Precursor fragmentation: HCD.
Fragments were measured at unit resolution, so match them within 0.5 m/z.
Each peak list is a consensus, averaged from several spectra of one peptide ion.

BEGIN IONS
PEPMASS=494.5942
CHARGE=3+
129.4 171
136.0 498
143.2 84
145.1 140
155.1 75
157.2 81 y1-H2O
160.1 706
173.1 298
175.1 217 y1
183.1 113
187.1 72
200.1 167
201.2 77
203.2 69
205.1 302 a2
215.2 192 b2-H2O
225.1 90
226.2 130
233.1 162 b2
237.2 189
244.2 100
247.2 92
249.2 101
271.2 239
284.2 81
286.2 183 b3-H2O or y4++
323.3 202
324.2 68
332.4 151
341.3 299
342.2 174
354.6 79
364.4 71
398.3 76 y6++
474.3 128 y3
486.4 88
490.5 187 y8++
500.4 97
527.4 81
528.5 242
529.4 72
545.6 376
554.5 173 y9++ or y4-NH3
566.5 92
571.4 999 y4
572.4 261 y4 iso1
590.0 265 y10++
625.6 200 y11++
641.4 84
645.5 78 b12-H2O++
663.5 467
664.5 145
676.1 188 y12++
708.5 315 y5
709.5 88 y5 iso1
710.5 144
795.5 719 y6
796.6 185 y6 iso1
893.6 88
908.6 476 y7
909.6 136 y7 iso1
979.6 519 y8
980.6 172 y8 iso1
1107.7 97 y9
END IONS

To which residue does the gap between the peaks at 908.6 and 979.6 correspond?
The interval measures 71.0 and matches alanine (A), residue mass 71.0.

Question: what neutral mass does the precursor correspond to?
With 1.00728 as the proton mass, (m/z − 1.00728) × 3 = 1480.761 Da.

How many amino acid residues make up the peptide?
Number of residues: 13.

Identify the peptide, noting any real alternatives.
MTAAQALSHPWIR
Match confidence: firm
Close rivals: none found

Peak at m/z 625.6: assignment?
The peak at m/z 625.6 belongs to y11++, i.e. the last 11 residues (AAQALSHPWIR), charge 2+.

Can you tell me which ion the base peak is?
m/z 571.4: y4, the last 4 residues (PWIR), charge 1+.

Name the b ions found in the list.
b2.